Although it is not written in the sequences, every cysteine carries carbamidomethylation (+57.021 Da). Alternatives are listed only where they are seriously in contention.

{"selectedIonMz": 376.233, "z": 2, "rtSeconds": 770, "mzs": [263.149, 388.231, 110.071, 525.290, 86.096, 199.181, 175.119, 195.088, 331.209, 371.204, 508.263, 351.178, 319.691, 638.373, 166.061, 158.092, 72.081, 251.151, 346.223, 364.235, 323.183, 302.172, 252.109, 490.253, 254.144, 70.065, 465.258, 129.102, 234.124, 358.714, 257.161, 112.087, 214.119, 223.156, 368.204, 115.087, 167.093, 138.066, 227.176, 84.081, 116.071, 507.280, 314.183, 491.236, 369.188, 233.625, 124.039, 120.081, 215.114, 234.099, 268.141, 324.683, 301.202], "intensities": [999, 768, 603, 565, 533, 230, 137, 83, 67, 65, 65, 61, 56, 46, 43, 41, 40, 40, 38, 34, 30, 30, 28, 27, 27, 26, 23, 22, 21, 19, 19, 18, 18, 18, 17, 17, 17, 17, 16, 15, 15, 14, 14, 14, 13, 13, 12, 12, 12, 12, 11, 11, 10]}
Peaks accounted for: 175.119 (y1+ +R), 331.209 (y3+ +GV), 388.231 (y4+ +G), 525.290 (y5+ +H), 263.149 (y5++), 638.373 (y6+ +I), 319.691 (y6++), 227.176 (b2+ +LI), 364.235 (b3+ +H), 158.092 (y1-NH3+), 257.161 (y2-NH3+), 314.183 (y3-NH3+), 371.204 (y4-NH3+), 508.263 (y5-NH3+), 346.223 (b3-H2O+), 199.181 (a2+), 167.093 (internal-HG-CO), 195.088 (internal-HG), 214.119 (internal-GGV), 223.156 (internal-IH-CO), 251.151 (internal-IH), 252.109 (internal-HGG), 351.178 (internal-HGGV), 72.081 (immonium V), 86.096 (immonium L/I), 110.071 (immonium H), 112.087 (immonium R-NH3)
Proposed sequence: LIHGGVR
Est. probability: 0.99
Mods: none
Calculated monoisotopic mass: 750.4501 Da
Share of listed intensity explained: 91%
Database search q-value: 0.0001
Species: Toxoplasma gondii
Stretches of unproven order: G5-V6

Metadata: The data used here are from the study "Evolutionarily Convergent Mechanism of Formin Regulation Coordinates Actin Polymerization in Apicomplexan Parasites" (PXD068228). Sample organism: Toxoplasma gondii ME49. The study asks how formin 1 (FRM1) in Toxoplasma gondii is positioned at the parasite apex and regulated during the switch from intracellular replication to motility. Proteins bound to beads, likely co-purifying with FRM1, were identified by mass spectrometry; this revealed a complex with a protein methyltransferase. Conditions of this sample: strain: ME49; extract: in-gel tryptic digest. Protease: trypsin. The measurements were made on Orbitrap Eclipse.